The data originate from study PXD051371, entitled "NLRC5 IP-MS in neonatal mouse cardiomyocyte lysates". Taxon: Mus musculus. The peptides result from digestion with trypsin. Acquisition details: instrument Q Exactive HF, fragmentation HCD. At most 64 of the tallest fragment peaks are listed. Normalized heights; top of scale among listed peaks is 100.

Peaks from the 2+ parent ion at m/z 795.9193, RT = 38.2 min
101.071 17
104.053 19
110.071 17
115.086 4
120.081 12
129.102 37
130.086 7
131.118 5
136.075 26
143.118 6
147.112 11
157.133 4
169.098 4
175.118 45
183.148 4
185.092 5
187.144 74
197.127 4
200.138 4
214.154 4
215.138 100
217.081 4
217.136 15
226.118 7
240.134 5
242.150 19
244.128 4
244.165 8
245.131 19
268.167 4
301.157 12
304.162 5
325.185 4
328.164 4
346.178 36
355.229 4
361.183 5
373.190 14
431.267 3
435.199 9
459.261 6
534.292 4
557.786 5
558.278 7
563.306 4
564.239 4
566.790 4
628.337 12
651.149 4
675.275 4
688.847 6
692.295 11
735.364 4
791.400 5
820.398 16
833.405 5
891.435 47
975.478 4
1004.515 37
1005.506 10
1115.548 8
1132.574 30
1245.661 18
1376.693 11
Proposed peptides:
1. TLMLQIAKQEMER [99%]
Mods: none; Chemical formula: C67H119N19O21S2; Monoisotopic mass: 1589.8269 Da; Intensity explained: 71%; Cleavages seen: 11 of 12; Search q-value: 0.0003; Protein match: Troponin I, cardiac muscle (Tnni3, P48787); Location: 52-64; Taxon: Mus musculus; Neutral mass: 1589.824 Da
Peak assignments: y1 175.118; y2 304.162; y3 435.199; y4 564.239; y5 692.295; y6 820.398; y7 891.435; y8 1004.515; y9 1132.574; y9²⁺ 566.790; y10 1245.661; y11 1376.693; y11²⁺ 688.847; b2 215.138; b3 346.178; b4 459.261; y5-NH3 675.275; y9-NH3 1115.548; y9-H2O²⁺ 557.786; y9-NH3²⁺ 558.278; b2-H2O 197.127; b3-H2O 328.164; a2 187.144; a4 431.267; int. AK 200.138; int. LQ-CO 214.154; int. LM-CO 217.136; int. LQ 242.150; int. LM 245.131; int. LQI 355.229; int. MLQ 373.190; imm(Q) 101.071; imm(M) 104.053